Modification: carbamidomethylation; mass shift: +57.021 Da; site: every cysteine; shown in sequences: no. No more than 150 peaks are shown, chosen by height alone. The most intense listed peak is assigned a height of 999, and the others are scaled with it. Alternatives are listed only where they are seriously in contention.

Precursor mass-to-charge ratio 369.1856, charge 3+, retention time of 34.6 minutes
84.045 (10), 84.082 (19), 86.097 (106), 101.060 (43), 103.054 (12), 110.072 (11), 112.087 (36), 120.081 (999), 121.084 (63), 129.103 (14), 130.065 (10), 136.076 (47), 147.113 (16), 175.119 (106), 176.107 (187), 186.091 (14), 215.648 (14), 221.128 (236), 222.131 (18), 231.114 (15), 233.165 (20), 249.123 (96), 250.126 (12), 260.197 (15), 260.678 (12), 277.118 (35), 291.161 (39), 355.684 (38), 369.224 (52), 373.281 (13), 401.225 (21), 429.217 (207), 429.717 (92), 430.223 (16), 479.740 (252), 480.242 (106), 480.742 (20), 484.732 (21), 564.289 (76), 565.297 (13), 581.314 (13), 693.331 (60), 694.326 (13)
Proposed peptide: FTFEYSRR
P(correct): 0.99
Close rivals: none found
Monoisotopic mass: 1104.5352 Da; Error: -0.2 ppm
Fragment assignments:
175.119,y1
581.314,y4
291.161,y4 2+
355.684,y5 2+
429.217,y6 2+
479.740,y7 2+
249.123,b2
401.225,y3-NH3
564.289,y4-NH3
693.331,y5-NH3
231.114,b2-H2O
221.128,a2
277.118,internal FE
84.045,imm. E-H2O
112.087,imm. R-NH3
120.081,imm. F
136.076,imm. Y
121.084,imm. F 13C
222.131,a2 13C
250.126,b2 13C
429.717,y6 2+ 13C
430.223,y6 2+ 13C2
480.242,y7 2+ 13C
480.742,y7 2+ 13C2
565.297,y4-NH3 13C

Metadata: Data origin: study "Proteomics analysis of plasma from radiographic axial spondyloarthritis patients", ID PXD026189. The sample under study is from Homo sapiens. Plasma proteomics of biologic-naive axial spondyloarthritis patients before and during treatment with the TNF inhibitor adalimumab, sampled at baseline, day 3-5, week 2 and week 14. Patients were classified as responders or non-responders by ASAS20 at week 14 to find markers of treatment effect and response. The sample: material: depleted plasma; time: baseline; treatment: none (pre-treatment); clinical group: axial spondyloarthritis, responder. Enzyme: trypsin. The mass spectrometer was Q Exactive HF.